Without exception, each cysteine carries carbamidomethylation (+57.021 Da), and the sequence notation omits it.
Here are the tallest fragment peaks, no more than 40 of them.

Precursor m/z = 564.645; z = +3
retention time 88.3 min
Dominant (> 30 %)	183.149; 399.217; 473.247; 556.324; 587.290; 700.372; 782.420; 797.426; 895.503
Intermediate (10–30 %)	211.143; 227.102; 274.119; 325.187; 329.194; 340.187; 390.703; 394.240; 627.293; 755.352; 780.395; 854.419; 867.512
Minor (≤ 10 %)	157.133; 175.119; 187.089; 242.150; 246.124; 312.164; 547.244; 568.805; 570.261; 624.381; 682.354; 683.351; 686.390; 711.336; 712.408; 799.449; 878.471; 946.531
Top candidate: KWQIPEIPLNGSPGR (99%)
Labelled peaks: 175.12 = y1+, 183.15 = internal IP-CO, 211.14 = internal IP, 227.10 = internal PE, 242.15 = internal QI, 312.16 = y3-NH3+, 325.19 = internal PLN, 329.19 = y3+, 340.19 = internal IPE, 390.70 = y8-NH3++, 399.22 = y8++, 473.25 = y5+, 556.32 = b4+, 568.81 = y11++, 570.26 = y6-NH3+, 587.29 = y6+, 683.35 = y7-NH3+, 700.37 = y7+, 780.40 = y8-NH3+, 782.42 = b6+, 797.43 = y8+, 867.51 = a7+, 878.47 = b7-NH3+, 895.50 = b7+

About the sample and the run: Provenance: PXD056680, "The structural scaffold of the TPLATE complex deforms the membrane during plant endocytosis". The sample under study is from Arabidopsis thaliana. Enzymatic digestion was performed using trypsin.